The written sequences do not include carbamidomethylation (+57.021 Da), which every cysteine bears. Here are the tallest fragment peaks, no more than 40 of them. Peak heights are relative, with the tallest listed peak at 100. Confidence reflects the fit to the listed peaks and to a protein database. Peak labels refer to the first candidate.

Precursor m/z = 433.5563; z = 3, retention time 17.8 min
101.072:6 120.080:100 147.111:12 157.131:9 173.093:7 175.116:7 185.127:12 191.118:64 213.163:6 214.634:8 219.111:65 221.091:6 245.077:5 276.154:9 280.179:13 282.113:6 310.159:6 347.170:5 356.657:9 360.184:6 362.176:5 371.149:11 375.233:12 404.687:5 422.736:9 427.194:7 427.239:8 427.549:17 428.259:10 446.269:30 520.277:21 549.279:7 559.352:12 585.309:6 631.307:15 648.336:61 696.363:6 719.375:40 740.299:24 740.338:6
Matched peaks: 175.116 (y1); 375.233 (y3); 446.269 (y4); 559.352 (y5); 280.179 (y5²⁺); 740.299 (b7); 427.194 (b8²⁺); 428.259 (y4-H2O); 214.634 (y4-H2O²⁺); 427.549 (p-H2O³⁺)
Top hit: MAHVDGELATVR
Estimated confidence: 0.90
PTMs: none
Calculated mass: 1297.6449 Da
Mass error: +1.7 ppm
Cleavages seen: 4 of 11
Protein: 2-Hydroxyacid oxidase 1 (HAO1, Q9UJM8)
Protein's organism: Homo sapiens
Precursor neutral mass: 1297.647 Da
Order not shown by the fragments: M1-E7, T10-V11

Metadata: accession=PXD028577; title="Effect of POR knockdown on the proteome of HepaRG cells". The sample material stems from Homo sapiens. Cells lysed in 8 M urea, reduced with DTT, alkylated with IAA, trypsin digested, desalted on C18. LC-MS/MS on 1290 HPLC with 6550 iFunnel QTOF, peptide mapping column, 60 min gradient, data-dependent acquisition. Sample conditions: strain: HepaRG; material: differentiated HepaRG cells. The enzyme used for digestion was trypsin. Measured on 6550 iFunnel Q-TOF LC/MS.